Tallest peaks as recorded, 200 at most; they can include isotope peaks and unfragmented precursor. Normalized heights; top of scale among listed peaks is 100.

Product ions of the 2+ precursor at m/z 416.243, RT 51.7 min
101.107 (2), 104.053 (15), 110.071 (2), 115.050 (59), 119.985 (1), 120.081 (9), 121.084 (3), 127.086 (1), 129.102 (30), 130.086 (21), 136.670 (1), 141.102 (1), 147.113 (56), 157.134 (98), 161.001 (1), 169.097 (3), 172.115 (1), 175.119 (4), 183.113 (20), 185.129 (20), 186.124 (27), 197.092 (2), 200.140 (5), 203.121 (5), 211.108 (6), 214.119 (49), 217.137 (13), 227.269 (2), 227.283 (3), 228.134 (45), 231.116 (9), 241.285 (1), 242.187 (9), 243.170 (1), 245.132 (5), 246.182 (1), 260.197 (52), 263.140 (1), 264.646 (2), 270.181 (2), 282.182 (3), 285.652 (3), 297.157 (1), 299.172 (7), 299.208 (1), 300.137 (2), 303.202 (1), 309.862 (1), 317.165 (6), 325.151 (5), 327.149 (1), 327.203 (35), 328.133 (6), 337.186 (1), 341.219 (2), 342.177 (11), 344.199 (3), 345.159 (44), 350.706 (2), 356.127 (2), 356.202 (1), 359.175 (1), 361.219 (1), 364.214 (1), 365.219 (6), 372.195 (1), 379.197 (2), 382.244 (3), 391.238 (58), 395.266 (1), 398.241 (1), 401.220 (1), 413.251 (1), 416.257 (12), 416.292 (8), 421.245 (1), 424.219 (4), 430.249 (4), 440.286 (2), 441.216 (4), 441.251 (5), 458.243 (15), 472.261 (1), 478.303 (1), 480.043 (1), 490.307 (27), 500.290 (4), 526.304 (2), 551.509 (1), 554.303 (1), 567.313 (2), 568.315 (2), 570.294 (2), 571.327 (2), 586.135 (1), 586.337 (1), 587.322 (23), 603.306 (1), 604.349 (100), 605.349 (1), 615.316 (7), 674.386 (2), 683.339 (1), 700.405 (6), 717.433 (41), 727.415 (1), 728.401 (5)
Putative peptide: (carb)-ALNVMLK
P(correct): 85%
Mods: carbamylation on the N-terminus | Molecular formula: C36H66N10O10S | Monoisotopic mass: 830.4684 Da | Share of listed intensity explained: 71% | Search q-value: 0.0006 | Observed mass: 830.471 Da
Matched peaks:
147.113 y1 +K
260.197 y2 +L
391.238 y3 +M
490.307 y4 +V
604.349 y5 +N
717.433 y6 +L
115.050 b1 +(carb)-A
228.134 b2 +L
342.177 b3 +N
129.102 y1-H2O
130.086 y1-NH3
242.187 y2-H2O
243.170 y2-NH3
587.322 y5-NH3
700.405 y6-NH3
350.706 y6-NH3++
325.151 b3-NH3
424.219 b4-NH3
200.140 a2
186.124 internal NV-CO
203.121 internal VM-CO
214.119 internal NV
217.137 internal ML-CO
231.116 internal VM
245.132 internal ML
327.203 internal LNV
344.199 internal VML
345.159 internal NVM
458.243 internal LNVM
101.107 imm(K)
104.053 imm(M)
605.349 y5 iso1

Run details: Proteolytic enzyme: trypsin. For these spectra the fragmentation method was HCD.